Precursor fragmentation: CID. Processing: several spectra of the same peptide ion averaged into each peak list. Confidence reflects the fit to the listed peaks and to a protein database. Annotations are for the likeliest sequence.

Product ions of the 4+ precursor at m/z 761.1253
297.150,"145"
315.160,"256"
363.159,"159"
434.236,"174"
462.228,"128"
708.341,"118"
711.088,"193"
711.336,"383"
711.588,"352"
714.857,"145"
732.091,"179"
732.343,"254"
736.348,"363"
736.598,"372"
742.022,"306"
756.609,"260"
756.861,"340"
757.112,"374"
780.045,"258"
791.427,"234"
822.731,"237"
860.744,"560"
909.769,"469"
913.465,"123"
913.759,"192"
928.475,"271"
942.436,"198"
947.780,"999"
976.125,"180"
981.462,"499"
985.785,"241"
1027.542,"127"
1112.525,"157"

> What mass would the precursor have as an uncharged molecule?
3040.472 Da, which is the difference m/z − 1.00728 multiplied by 4.

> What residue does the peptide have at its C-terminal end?
Lysine (K)

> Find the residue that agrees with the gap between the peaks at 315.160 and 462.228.
Peak-to-peak difference 147.068; matches phenylalanine (F), residue mass 147.068.

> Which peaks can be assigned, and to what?
| m/z | ion |
|---|---|
| 297.150 | b(3)-H2O+ |
| 315.160 | b(3)+ |
| 363.159 | int(TNF) |
| 434.236 | a(4)+ |
| 462.228 | b(4)+ |
| 708.341 | y(17)+++ |
| 711.088 | y(23)++++ |
| 711.336 | y(23)++++ iso1 |
| 711.588 | y(23)++++ iso2 |
| 714.857 | y(12)++ |
| 736.348 | y(24)++++ |
| 736.598 | y(24)++++ iso1 |
| 742.022 | y(18)+++ |
| 756.609 | precursor-H2O++++ |
| 756.861 | precursor-NH3++++ |
| 757.112 | precursor-NH3++++ iso1 |
| 791.427 | y(7)+ |
| 822.731 | y(20)+++ |
| 860.744 | y(21)+++ |
| 909.769 | y(22)+++ |
| 913.465 | y(15)++ |
| 928.475 | y(8)+ |
| 947.780 | y(23)+++ |
| 981.462 | y(24)+++ |
| 1027.542 | y(9)+ |
| 1112.525 | y(18)++ |

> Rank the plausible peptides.
VTNFNEITC[Carbamidomethyl]HFLHC[Carbamidomethyl]IQVHMELTGLK, 99%